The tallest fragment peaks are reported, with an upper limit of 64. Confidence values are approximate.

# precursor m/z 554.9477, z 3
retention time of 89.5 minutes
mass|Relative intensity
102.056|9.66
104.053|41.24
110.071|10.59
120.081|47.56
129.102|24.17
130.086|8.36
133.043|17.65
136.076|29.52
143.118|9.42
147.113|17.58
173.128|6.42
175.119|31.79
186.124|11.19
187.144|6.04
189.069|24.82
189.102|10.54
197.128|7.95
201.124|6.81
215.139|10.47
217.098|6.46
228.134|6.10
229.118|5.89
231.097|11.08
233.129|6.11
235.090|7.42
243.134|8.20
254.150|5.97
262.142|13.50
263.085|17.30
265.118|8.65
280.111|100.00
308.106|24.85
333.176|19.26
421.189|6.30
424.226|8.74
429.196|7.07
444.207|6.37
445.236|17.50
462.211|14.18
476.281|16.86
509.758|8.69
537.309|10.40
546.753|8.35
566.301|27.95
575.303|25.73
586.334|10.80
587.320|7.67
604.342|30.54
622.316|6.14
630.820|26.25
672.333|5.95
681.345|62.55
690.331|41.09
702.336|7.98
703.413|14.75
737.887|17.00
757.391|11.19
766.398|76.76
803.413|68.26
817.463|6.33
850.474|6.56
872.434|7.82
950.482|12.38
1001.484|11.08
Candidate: MGLTEIEAVQEMRR
Confidence in the match: 99%
Modifications: none
Calculated monoisotopic mass: 1661.8229 Da
Bonds covered: 8 of 13
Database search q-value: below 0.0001
Source protein: Arginine kinase (DPMN_052597, A0A9D4CLS7)
Neutral mass: 1661.821 Da
Order not fixed by the main ion series: A8-R13
Peak assignments:
- 102.056: Imm-E
- 104.053: Imm-M
- 175.119: y1
- 189.069: b2
- 445.236: y7++
- 509.758: y8++
- 566.301: y9++
- 630.820: y10++
- 681.345: y11++
- 702.336: y5-NH3
- 737.887: y12++
- 757.391: y13-H2O++
- 766.398: y13++
- 872.434: y7-NH3
- 1001.484: y8-NH3

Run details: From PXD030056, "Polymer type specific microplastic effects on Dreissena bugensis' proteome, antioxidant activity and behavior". The sample was taken from Dreissena rostriformis bugensis. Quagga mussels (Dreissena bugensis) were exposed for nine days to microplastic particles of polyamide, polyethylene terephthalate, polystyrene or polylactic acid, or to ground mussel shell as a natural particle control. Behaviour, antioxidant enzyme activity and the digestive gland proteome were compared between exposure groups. Conditions of this sample: material: digestive gland. Enzyme: trypsin. Instrument used: Q Exactive HF-X.